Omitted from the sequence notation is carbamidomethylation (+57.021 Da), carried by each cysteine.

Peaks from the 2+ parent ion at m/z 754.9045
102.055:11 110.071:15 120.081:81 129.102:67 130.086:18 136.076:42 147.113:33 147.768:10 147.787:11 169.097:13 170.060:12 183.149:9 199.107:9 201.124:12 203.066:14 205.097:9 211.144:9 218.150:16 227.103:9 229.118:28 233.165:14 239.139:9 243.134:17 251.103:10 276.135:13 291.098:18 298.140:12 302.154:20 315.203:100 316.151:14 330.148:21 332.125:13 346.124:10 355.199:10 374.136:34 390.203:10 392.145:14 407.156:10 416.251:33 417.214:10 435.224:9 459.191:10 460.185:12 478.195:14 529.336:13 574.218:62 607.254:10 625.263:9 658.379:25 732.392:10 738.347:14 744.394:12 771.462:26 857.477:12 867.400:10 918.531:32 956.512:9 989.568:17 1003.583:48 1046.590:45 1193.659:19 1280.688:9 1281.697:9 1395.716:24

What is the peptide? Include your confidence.
1. IN(+0.98)SFGAFIELTPAK | 99%

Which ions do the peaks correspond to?
imm E at 102.055, imm F at 120.081, y1-18 at 129.102, y1-17 at 130.086, y1 at 147.113, int PA at 169.097, int TP at 199.107, a2 at 201.124, int N(+0.98)S at 203.066, int FG at 205.097, y2 at 218.150, b2 at 229.118, int IE at 243.134, int FGA at 276.135, b3-18 at 298.140, y3 at 315.203, b3 at 316.151, int FIE at 390.203, int N(+0.98)SFG at 407.156, y4 at 416.251, y5 at 529.336, y6 at 658.379, b7 at 738.347, y7 at 771.462, y8 at 918.531, y9 at 989.568, y10 at 1046.590, y11 at 1193.659, y12 at 1280.688, y12+i at 1281.697, y13 at 1395.716

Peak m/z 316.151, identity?
m/z 316.151 is identified as b3, representing the first 3 residues (INS), charge 1+.

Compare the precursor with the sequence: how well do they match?
A theoretical m/z of 754.9034 puts the error at +1.5 ppm.